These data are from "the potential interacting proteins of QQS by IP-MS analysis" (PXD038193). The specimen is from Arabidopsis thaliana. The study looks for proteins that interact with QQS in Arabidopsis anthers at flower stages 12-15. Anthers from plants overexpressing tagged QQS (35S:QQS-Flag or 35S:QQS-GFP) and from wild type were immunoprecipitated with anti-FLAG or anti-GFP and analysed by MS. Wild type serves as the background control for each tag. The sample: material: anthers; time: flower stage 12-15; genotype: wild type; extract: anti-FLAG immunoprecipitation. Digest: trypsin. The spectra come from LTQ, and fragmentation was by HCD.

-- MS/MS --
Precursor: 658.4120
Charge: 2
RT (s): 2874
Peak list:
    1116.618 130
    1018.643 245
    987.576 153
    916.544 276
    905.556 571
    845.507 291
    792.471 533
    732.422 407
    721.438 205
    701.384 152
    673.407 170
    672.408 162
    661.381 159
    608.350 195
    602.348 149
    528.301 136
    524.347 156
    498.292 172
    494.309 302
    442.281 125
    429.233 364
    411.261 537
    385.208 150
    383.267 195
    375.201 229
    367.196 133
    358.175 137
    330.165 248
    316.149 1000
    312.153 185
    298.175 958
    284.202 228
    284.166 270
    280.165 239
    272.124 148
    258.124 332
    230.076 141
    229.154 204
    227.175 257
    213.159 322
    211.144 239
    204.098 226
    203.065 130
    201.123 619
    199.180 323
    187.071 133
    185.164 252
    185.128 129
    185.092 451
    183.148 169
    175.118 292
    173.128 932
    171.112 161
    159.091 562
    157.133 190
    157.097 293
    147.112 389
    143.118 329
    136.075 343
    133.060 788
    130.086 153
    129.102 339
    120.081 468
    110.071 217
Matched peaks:
- 110.071: Imm-H
- 129.102: y(1)-H2O
- 130.086: y(1)-NH3
- 147.112: y(1)
- 157.097: a(2)
- 185.092: b(2)
- 280.165: b(3)-H2O
- 298.175: b(3)
- 383.267: a(4)
- 411.261: b(4)
- 494.309: y(4)
- 524.347: b(5)
- 608.350: y(5)
- 721.438: y(6)
- 792.471: y(7)
- 905.556: y(8)
- 1018.643: y(9)
Best hit: SPLLLALNPIHK [0.99]
Calculated mass: 1314.8024 Da | Mass error: +5.4 ppm | Intensity explained: 31% | Bond coverage: 8 of 11 | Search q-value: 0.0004 | Precursor neutral mass: 1314.809 Da